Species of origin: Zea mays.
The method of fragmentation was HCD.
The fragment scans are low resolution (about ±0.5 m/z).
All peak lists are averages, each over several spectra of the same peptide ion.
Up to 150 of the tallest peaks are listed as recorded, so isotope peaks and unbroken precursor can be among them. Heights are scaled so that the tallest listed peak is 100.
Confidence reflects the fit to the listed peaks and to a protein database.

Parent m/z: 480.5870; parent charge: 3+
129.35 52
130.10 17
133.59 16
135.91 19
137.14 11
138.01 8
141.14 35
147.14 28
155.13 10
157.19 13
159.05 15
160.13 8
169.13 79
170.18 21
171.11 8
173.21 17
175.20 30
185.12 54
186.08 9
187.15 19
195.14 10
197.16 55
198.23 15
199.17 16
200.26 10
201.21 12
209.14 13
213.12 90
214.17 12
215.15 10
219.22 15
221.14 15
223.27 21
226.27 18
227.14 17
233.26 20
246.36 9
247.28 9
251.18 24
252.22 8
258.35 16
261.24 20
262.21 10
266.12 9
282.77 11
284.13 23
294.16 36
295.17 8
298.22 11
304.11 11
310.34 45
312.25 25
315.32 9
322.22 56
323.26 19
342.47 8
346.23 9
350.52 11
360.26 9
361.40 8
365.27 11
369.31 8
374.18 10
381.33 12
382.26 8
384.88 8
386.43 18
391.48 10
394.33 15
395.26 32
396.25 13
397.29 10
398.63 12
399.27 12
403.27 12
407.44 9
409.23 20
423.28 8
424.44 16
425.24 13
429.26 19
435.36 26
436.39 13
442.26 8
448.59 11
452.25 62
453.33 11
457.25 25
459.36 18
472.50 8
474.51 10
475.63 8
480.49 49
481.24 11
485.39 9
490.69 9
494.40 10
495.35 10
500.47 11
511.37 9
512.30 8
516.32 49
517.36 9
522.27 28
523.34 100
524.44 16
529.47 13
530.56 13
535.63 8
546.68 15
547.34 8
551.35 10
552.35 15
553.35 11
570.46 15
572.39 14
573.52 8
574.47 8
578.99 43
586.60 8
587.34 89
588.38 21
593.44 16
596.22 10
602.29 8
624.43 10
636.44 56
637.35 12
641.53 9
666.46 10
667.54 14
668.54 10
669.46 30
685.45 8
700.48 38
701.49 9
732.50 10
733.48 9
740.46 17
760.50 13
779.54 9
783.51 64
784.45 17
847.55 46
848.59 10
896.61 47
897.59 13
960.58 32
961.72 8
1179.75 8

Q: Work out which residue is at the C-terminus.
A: Residue: arginine (R).

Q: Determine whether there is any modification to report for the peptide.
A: Affirmative: oxidation on M12.

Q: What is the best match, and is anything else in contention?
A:
1) APDPVLFIAGHM(+15.99)R (99%)

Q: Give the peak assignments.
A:
m/z 175.20: y1 +R
m/z 322.22: y2 +M(+15.99)
m/z 459.36: y3 +H
m/z 516.32: y4 +G
m/z 587.34: y5 +A
m/z 700.48: y6 +I
m/z 847.55: y7 +F
m/z 424.44: y7++
m/z 960.58: y8 +L
m/z 578.99: y10++ +PV
m/z 636.44: y11++ +D
m/z 169.13: b2 +AP
m/z 284.13: b3 +D
m/z 381.33: b4 +P
m/z 593.44: b6 +VL
m/z 740.46: b7 +F
m/z 157.19: y1-H2O
m/z 442.26: y3-NH3
m/z 141.14: a2
m/z 517.36: y4 13C
m/z 588.38: y5 13C
m/z 701.49: y6 13C
m/z 848.59: y7 13C
m/z 961.72: y8 13C

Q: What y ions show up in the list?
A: y1, y2, y3, y4, y5, y6, y7, y8, y10 and y11.